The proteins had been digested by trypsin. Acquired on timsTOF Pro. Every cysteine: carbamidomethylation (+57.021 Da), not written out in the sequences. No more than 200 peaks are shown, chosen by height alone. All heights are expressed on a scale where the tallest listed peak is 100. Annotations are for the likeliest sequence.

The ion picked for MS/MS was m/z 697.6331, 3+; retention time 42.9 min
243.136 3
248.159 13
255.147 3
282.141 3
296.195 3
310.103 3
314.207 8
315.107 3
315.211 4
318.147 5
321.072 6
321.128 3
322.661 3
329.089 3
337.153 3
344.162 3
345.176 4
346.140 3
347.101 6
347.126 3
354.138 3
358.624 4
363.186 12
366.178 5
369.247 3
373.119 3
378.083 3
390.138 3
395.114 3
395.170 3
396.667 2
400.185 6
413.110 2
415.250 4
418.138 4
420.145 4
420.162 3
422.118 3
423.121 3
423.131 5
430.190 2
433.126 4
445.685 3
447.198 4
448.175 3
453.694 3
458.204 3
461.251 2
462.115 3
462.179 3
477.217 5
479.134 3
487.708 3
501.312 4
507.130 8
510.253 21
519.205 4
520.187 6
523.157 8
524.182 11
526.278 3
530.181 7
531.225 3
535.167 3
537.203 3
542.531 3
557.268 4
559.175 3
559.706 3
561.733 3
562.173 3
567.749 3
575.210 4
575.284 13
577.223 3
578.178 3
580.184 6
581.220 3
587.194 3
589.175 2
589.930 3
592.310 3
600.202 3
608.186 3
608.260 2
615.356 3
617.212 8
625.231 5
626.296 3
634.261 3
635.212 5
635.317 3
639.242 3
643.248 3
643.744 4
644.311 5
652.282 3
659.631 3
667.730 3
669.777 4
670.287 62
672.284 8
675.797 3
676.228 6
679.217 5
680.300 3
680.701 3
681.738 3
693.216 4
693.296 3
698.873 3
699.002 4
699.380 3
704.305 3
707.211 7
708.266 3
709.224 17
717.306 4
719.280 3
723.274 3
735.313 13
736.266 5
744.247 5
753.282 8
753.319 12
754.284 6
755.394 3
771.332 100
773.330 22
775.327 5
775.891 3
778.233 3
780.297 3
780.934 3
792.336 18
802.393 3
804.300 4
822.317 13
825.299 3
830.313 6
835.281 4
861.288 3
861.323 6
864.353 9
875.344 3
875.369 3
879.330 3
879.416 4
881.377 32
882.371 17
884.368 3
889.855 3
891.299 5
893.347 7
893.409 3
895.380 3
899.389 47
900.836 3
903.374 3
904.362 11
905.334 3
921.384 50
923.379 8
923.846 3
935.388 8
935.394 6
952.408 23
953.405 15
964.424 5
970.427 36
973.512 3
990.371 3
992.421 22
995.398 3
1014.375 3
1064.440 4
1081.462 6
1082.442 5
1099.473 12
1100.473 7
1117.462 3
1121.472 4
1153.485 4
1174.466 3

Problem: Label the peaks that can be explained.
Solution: 248.159 (y2 +TK), 363.186 (y3 +D), 510.253 (y4 +F), 670.287 (y5 +C), 771.332 (y6 +T), 899.389 (y7 +Q), 970.427 (y8 +A), 1099.473 (y9 +E), 314.207 (b3 +VLT), 415.250 (b4 +T), 575.284 (b5 +C), 735.313 (b6 +C), 792.336 (b7 +G), 921.384 (b8 +E), 992.421 (b9 +A), 1121.472 (b10 +E), 345.176 (y3-H2O), 652.282 (y5-H2O), 753.319 (y6-H2O), 881.377 (y7-H2O), 952.408 (y8-H2O), 1081.462 (y9-H2O), 1082.442 (y9-NH3), 1153.485 (y10-NH3), 669.777 (y12-H2O^2), 830.313 (y14-NH3^2), 296.195 (b3-H2O), 557.268 (b5-H2O), 717.306 (b6-H2O), 903.374 (b8-H2O), 964.424 (a9), 329.089 (internal CGE-H2O), 347.101 (internal CGE), 418.138 (internal CGEA), 422.118 (internal TCC), 423.131 (internal CFD), 430.190 (internal EAQT), 479.134 (internal TCCG), 507.130 (internal CCGE), 524.182 (internal TCFD), 953.405 (y8-H2O iso1), 1100.473 (y9 iso1)

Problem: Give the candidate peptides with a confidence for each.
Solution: VLTTCCGEAEAQTCFDTK
Confidence: 0.99

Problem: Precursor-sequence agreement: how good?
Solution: Since the calculated m/z is 697.6324, the error works out to +1.0 ppm.

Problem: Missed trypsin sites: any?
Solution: No.

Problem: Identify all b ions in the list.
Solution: b3, b4, b5, b6, b7, b8, b9 and b10.